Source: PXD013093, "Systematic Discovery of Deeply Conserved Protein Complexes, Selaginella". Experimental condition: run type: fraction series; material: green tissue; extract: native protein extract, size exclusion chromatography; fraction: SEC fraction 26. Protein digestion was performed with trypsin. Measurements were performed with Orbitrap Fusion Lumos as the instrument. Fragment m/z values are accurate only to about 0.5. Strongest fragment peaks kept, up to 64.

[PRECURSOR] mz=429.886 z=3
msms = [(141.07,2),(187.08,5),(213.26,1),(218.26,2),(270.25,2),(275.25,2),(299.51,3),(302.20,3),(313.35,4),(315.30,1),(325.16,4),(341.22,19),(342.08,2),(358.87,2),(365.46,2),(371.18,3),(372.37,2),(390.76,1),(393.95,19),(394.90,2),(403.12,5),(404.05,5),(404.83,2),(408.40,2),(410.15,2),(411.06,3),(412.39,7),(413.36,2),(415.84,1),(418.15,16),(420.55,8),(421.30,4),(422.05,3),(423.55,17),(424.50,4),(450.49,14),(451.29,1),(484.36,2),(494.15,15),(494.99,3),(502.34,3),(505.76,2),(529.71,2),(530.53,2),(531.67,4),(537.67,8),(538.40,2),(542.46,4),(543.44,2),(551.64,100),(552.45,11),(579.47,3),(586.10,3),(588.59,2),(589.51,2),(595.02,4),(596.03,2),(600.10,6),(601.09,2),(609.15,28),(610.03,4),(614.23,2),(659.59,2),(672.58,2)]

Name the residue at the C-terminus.
Lysine [K].

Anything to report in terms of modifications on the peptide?
No reportable modification.

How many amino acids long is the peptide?
Its length is 12 residues.

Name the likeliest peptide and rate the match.
1) ADDSIGPEVEKK | 0.99

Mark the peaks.
* 393.95 = y7^2
* 450.49 = y8^2 +I
* 494.15 = y9^2 +S
* 551.64 = y10^2 +D
* 609.15 = y11^2 +D
* 187.08 = b2 +AD
* 302.20 = b3 +D
* 502.34 = b5 +SI